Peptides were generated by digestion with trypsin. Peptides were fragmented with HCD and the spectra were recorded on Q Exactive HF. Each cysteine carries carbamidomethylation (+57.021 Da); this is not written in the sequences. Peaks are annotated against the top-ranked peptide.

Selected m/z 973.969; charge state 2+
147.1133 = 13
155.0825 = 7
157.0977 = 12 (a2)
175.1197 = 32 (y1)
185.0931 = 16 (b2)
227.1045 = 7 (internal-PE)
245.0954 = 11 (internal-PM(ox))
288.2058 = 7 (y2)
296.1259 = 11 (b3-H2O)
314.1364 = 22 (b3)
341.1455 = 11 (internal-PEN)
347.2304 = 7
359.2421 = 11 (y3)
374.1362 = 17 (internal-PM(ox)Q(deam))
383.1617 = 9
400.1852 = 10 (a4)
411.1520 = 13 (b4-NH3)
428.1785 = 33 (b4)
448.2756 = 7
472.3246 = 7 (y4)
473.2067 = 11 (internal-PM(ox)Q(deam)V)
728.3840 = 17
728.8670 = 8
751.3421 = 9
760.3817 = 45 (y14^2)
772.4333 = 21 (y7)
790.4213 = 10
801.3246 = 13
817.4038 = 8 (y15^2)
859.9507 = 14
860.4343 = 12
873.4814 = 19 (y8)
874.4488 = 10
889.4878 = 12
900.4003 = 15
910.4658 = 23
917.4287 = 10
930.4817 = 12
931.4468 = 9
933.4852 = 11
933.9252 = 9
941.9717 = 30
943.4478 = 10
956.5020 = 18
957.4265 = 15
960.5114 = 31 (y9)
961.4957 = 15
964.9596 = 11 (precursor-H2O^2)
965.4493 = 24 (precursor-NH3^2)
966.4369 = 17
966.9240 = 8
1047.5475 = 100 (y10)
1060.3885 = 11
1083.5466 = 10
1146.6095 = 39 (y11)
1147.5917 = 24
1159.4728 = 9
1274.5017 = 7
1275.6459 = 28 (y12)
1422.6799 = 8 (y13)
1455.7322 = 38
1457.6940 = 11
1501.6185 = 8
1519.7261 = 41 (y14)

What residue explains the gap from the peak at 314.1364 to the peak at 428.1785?
That is a gap of 114.0421, so it matches asparagine (N) (residue mass 114.0429).

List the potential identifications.
SPENPM(ox)Q(deam)VSSTGNELAIR (90%); SPENP(ox)MQ(deam)VSSTGNELAIR (10%)